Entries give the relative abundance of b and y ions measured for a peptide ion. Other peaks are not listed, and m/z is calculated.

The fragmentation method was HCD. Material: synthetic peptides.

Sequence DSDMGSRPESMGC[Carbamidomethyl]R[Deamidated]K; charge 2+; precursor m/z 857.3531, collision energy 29
147.1128 93 y1+
304.1979 15 y2+
318.0932 35 b3+
506.1552 5 b5+
521.2501 22 y4+
625.7424 8 b12++
633.2899 6 y11++
698.8101 100 y12++
705.7578 21 b13++
739.3226 19 y6+
749.2883 55 b7+
756.3236 8 y13++
799.8396 68 y14++
965.4179 16 y8+
975.3836 41 b9+
1062.4156 22 b10+
1193.4562 47 b11+
1250.4777 39 b12+
1265.5725 15 y11+
1410.5083 50 b13+
1567.5934 8 b14+

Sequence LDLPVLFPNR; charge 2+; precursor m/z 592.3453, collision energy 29
175.1190 1 y1+
229.1183 24 b2+
342.2024 8 b3+
386.2146 22 y3+
421.7478 80 y7++
439.2551 2 b4+
478.2898 21 y8++
533.2831 38 y4+
538.3235 4 b5+
646.3671 48 y5+
651.4076 2 b6+
745.4355 21 y6+
842.4883 100 y7+
955.5724 6 y8+
1070.5994 5 y9+

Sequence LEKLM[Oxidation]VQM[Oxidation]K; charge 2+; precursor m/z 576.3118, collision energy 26
147.1128 10 y1+
243.1339 22 b2+
294.1482 12 y2+
371.2289 10 b3+
422.2068 10 y3+
429.7413 1 b7++
455.2484 100 y7++
484.3130 19 b4+
503.2590 2 b8++
519.7698 34 y8++
521.2752 12 y4+
631.3484 9 b5+
668.3106 29 y5+
730.4167 10 b6+
781.3947 42 y6+
858.4753 8 b7+
909.4896 28 y7+
1005.5107 6 b8+
1038.5322 2 y8+

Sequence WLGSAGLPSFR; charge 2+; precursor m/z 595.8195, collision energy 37
175.1190 11 y1+
300.1707 8 b2+
322.1874 2 y2+
357.1921 3 b3+
409.2194 1 y3+
446.2378 5 y9++
506.2722 32 y4+
619.3562 4 y5+
676.3777 23 y6+
747.4148 15 y7+
834.4468 15 y8+
891.4683 100 y9+
1004.5524 23 y10+

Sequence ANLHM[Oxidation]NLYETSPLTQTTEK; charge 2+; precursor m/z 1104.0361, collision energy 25
377.2031 15 y3+
436.2303 54 b4+
478.2508 30 y4+
583.2657 39 b5+
606.3093 33 y5+
697.3086 20 b6+
707.3570 30 y6+
810.3927 61 b7+
915.9382 4 b16++
917.4938 80 y8+
954.9540 100 y16++
973.4560 57 b8+
1004.5259 52 y9+
1011.4960 43 y17++
1030.9833 17 b18++
1068.5176 7 y18++
1102.4987 48 b9+
1105.5735 50 y10+
1203.5463 28 b10+
1234.6161 57 y11+
1290.5784 43 b11+
1397.6794 85 y12+
1500.7151 15 b13+
1510.7635 15 y13+
1601.7628 7 b14+
1624.8065 41 y14+
1729.8214 7 b15+
1771.8418 37 y15+
1830.8690 7 b16+

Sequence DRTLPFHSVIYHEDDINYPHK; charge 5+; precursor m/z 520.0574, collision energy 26
147.1128 9 y1+
191.1159 6 y3++
272.6476 2 y4++
284.1717 7 y2+
292.1635 5 b5++
329.6690 2 y5++
373.1830 1 b3+
381.2245 47 y3+
386.2110 11 y6++
434.2272 11 b7++
477.7432 6 b8++
486.2671 14 b4+
489.5895 5 b12+++
501.2380 2 y8++
527.2775 8 b9++
532.6037 8 b13+++
544.2878 13 y4+
570.9460 8 b14+++
577.2775 4 y14+++
583.8195 13 b10++
609.2883 100 b15+++
622.9638 10 y15+++
634.2888 6 y10++
646.9830 16 b16+++
658.3307 14 y5+
665.3511 11 b11++
684.9973 30 b17+++
730.3882 24 b6+
772.3624 6 y12++
913.4288 12 b15++
969.9709 5 b16++

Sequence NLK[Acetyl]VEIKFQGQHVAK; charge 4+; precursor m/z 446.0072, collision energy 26
147.1128 12 y1+
218.1499 17 y2+
228.1343 9 b2+
317.2183 9 y3+
320.1823 2 y6++
384.2116 2 y7++
385.8926 14 y10+++
398.2398 9 b3+
428.9068 3 y11+++
454.2773 9 y4+
457.7458 15 y8++
461.9296 41 y12+++
518.6315 100 y13+++
521.7933 22 y9++
521.9596 7 b13+++
556.3262 19 y14+++
578.3353 32 y10++
582.3358 1 y5+
639.3573 21 y6+
642.8566 74 y11++
692.3908 52 y12++
767.4158 11 y7+
777.4435 8 y13++
782.4357 46 b13++
914.4843 19 y8+